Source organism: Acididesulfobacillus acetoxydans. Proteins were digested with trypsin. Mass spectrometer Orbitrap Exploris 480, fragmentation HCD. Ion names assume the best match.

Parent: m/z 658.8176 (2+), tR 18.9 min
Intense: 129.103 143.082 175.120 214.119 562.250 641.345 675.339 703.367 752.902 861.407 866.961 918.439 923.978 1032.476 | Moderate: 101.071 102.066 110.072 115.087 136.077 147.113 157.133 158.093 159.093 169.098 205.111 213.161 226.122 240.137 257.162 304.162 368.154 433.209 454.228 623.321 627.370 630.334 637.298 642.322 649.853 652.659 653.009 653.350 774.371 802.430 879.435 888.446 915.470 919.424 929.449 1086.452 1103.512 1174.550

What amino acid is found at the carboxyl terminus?
R = arginine.

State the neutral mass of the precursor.
1315.621 Da = 2 × (m/z − 1.00728).

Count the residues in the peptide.
Length: 12 residues.

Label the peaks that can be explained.
y1	175.120
y2	304.162
y3	433.209
y4	562.250
y5	675.339
y6	861.407
y7	918.439
y8	1032.476
y9	1103.512
y10	1174.550
b2	143.082
b3	214.119
y1-NH3	158.093
a2	115.087
imm(W)	159.093

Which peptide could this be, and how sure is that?
1) AAAANGWIEEER (secure, 99%)

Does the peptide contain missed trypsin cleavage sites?
The peptide contains none.